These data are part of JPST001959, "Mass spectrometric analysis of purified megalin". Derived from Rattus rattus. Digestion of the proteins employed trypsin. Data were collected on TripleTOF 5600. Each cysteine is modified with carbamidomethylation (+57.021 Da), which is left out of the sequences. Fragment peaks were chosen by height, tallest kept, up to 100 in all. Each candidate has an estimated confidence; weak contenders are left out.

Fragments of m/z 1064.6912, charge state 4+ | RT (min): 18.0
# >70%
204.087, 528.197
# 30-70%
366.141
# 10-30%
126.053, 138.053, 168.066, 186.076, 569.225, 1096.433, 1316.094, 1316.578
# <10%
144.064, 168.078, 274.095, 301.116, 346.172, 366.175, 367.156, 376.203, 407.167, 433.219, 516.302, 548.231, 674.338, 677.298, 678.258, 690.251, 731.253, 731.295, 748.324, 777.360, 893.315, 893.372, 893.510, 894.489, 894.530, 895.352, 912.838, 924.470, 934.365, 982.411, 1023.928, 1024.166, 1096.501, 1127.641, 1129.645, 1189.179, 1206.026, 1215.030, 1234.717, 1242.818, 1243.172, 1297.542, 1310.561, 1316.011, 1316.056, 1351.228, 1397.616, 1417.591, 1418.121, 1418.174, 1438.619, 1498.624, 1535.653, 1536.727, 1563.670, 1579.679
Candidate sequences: {"IYYSDFSNQTINSM[+15.9949]AEDGSNR plus an N-glycan near 1826 Da; its composition is open, taking the precursor as the M+2 isotope peak": "fairly confident, 90%"}
Measured neutral mass: 4254.736 Da
Labelled peaks:
204.087 → HexNAc oxonium
528.197 → Hex2HexNAc oxonium
366.141 → HexHexNAc oxonium
138.053 → HexNAc fragment oxonium
186.076 → HexNAc-H2O oxonium
1096.433 → y10
168.066 → HexNAc-2H2O oxonium
1316.056 → Y1^2+
1498.624 → Y3^2+
433.219 → y4
1417.591 → Y2^2+
1579.679 → Y4^2+
731.295 → y7-17
748.324 → y7
1310.561 → y12
677.298 → y6
144.064 → HexNAc fragment oxonium
1438.619 → y13
895.352 → y8
1535.653 → y14-17